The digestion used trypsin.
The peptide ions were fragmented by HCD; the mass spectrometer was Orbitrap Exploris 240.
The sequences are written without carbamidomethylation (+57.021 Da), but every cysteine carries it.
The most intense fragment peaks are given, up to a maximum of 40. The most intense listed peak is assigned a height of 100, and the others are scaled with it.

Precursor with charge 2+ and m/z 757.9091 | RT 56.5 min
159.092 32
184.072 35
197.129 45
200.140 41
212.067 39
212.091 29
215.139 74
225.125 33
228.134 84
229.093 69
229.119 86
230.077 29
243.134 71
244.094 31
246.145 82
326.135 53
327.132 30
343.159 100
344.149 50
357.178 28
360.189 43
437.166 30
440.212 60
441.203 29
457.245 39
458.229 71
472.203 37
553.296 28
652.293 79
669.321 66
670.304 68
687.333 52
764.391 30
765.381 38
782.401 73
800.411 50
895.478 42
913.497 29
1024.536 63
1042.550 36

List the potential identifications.
1. QTLDQTLLELNNL	confident

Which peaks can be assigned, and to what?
{"197.129": "int(TL-H2O)", "215.139": "int(TL)", "225.125": "int(LE-H2O)", "228.134": "y(2)-H2O", "229.093": "int(NN)", "229.119": "y(2)-NH3", "243.134": "int(LE)", "244.094": "int(DQ)", "246.145": "y(2)", "343.159": "y(3)-NH3", "357.178": "int(LDQ)", "360.189": "y(3)", "440.212": "b(4)-H2O", "441.203": "b(4)-NH3", "458.229": "b(4)", "669.321": "b(6)-H2O", "670.304": "b(6)-NH3", "687.333": "b(6)", "782.401": "b(7)-H2O", "800.411": "b(7)", "895.478": "b(8)-H2O", "913.497": "b(8)", "1024.536": "b(9)-H2O", "1042.550": "b(9)"}

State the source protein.
Isoform 2 of Tropomyosin beta chain (TPM2, P07951-2), residues 272 to 284 (not unique: other genes encoding it, 1).

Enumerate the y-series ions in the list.
y2 and y3.